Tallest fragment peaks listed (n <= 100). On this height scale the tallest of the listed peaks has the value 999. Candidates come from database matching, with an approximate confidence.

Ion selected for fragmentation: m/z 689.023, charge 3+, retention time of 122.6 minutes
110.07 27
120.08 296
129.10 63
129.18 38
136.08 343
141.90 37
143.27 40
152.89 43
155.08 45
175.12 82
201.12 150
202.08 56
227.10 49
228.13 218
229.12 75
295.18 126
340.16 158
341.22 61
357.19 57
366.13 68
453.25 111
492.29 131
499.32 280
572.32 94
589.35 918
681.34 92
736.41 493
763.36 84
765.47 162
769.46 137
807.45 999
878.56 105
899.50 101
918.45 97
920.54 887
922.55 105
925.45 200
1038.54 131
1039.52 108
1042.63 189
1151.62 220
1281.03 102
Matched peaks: 175.12 -> y_1+ +R, 492.29 -> y_4+ +GIF, 589.35 -> y_5+ +P, 295.18 -> y_5++, 736.41 -> y_6+ +F, 807.45 -> y_7+ +A, 920.54 -> y_8+ +L, 366.13 -> b_3+ +SDY, 572.32 -> y_5-NH3+, 155.08 -> internal-PG, 228.13 -> internal-IN, 340.16 -> internal-PNQ, 453.25 -> internal-PNQI, 120.08 -> immonium F, 136.08 -> immonium Y
Call: SDYPNQINNVLAFPGIFR [90%]
Modified residues: none; Theoretical neutral mass: 2064.0429 Da; Matched intensity: 64%; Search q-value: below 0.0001; Order not fixed by the main ion series: S1-Y3, P4-V10, G15-F17

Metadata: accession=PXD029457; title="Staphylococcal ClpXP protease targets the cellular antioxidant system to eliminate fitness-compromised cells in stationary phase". The sample comes from Staphylococcus aureus. 100 µg protein reduced (DTT), alkylated (iodoacetamide), trypsin digested, C18 cleaned; 500 ng on 50 cm PepMap C18 nanoLC, 155 min gradient; Orbitrap Fusion Lumos DDA, HCD, MS1 120k, MS2 30k. Digestion enzyme: trypsin. Data acquired on Orbitrap Fusion Lumos.